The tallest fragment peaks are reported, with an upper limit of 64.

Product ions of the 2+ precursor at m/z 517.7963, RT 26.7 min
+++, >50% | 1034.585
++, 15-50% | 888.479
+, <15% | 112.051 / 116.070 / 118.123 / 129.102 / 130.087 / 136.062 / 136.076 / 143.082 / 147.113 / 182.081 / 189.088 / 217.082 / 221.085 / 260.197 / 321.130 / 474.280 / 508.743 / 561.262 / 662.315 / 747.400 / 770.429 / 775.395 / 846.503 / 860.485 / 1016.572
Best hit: STSERTLLK (99%)
PTMs: none
Theoretical neutral mass: 1033.5768 Da
Mass error: +1.2 ppm
Cleavages seen: 6 of 8
Protein: Enhancer of mRNA-decapping protein 4 (EDC4, Q6P2E9)
Residues: 165-173
Species: Homo sapiens
Precursor neutral mass: 1033.578 Da
Stretches of unproven order: S3-R5
Annotation: p = 1034.585, b8 = 888.479, y7 = 846.503, b7 = 775.395, y1-NH3 = 130.087, y1-H2O = 129.102, y1 = 147.113, y2 = 260.197, a8 = 860.485, b2 = 189.088, y8++ = 474.280, a7 = 747.400, b6 = 662.315, b5 = 561.262

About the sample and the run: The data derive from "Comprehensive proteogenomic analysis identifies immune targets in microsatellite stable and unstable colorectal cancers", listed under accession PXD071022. Sample source (organism): Homo sapiens. Sample conditions: material: primary tumor tissue (sigmoid colon); clinical group: colon adenocarcinoma; extract: HLA class I peptides (W6/32 immunoprecipitation). The experiment did not involve protease digestion of the sample. Acquisition instrument: Orbitrap Ascend.